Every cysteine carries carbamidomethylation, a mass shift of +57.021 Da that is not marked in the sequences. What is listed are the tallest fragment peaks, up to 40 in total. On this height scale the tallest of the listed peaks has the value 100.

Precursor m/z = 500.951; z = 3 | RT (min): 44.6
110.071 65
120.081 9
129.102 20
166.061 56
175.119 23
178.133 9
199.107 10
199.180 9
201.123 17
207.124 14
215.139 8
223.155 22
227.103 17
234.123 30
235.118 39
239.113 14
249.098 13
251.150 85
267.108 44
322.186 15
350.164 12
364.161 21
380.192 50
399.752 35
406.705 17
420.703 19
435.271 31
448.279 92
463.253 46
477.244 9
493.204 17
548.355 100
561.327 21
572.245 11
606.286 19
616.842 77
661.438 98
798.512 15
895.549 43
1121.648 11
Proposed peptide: IHEPEPHILLFR, high
Formula: C71H109N19O17; Cleavages seen: 11 of 11; Precursor neutral mass: 1499.831 Da
Peaks accounted for: y4 (548.36), y5 (661.44), y7++ (448.28), b2 (251.15), y10-H2O++ (616.84), Imm-H (110.07), b3 (380.19), y11+++ (463.25), HE internal (267.11), y7 (895.55), PH internal (235.12), y6++ (399.75), y3 (435.27), y1 (175.12), a2 (223.16), y9++ (561.33), HEP internal (364.16), b7++ (420.70), b5 (606.29), HEPE internal (493.20), EP internal (227.10), y2 (322.19), HE-CO internal (239.11), PH-CO internal (207.12), HE-H2O internal (249.10), y9 (1121.65), EP-CO internal (199.11), b4 (477.24), Imm-F (120.08)

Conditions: Sample from Homo sapiens. Ion dissociation was performed by HCD.